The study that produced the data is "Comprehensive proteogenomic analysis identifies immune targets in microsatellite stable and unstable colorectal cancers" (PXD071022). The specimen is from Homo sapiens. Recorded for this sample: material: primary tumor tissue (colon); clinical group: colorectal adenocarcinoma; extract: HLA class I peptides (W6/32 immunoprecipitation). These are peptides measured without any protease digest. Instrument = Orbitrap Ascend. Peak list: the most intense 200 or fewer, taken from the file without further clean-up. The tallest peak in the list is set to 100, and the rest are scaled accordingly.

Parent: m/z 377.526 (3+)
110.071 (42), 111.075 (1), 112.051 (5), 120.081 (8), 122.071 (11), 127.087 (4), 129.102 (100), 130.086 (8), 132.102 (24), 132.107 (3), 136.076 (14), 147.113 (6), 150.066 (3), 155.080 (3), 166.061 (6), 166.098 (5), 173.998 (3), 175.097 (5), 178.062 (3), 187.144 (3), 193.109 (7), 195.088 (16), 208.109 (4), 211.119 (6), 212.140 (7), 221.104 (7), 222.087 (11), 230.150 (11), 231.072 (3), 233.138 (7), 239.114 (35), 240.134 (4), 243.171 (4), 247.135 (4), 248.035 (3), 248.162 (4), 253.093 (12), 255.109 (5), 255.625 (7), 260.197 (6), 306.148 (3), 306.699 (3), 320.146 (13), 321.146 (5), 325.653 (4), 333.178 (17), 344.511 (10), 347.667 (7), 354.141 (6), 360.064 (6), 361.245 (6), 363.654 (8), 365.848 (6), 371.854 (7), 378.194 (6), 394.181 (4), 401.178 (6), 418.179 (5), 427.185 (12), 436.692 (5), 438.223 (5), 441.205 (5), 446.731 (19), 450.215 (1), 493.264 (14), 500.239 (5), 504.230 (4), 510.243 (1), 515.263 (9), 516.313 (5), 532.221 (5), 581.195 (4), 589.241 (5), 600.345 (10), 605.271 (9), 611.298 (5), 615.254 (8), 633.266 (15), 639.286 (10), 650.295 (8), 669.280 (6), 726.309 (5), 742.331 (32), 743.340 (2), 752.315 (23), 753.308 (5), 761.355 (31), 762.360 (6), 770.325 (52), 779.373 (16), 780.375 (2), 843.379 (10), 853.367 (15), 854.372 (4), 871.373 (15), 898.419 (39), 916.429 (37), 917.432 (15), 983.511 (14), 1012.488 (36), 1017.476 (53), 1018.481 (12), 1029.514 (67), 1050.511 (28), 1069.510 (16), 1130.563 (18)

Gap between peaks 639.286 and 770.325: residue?
The interval measures 131.039 and matches methionine (M), residue mass 131.040.

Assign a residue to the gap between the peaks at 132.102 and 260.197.
The interval measures 128.095 and matches lysine (K), residue mass 128.095.

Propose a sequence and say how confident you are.
THDREMTKL
Confidence: 99%
Could also be: none close

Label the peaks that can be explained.
y1 at 132.10, y2 at 260.20, y3 at 361.25, y7++ at 446.73, y8 at 1029.51, y8++ at 515.26, b2 at 239.11, b3 at 354.14, b4 at 510.24, b4++ at 255.63, b5 at 639.29, b5++ at 320.15, b6 at 770.33, b7 at 871.37, b8++ at 500.24, y2-NH3 at 243.17, y7-NH3++ at 438.22, y8-NH3 at 1012.49, b2-H2O at 221.10, b6-H2O at 752.32, b7-H2O at 853.37, b7-H2O++ at 427.19, a2 at 211.12, a6 at 742.33, a7 at 843.38, precursor-NH3+++ at 371.85, precursor at 1130.56, internal DRE at 401.18, internal DREM at 532.22, immonium H at 110.07, immonium H M+1 at 111.08, a6 M+1 at 743.34, b7-H2O M+1 at 854.37

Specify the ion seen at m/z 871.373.
What appears at m/z 871.373 is b7, namely the first 7 residues (THDREMT), charge 1+.

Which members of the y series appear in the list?
y1, y2, y3, y7 and y8.

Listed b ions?
b2, b3, b4, b5, b6, b7 and b8.

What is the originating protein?
KN motif and ankyrin repeat domain-containing protein 1 (KANK1, Q14678), residues 480 to 488.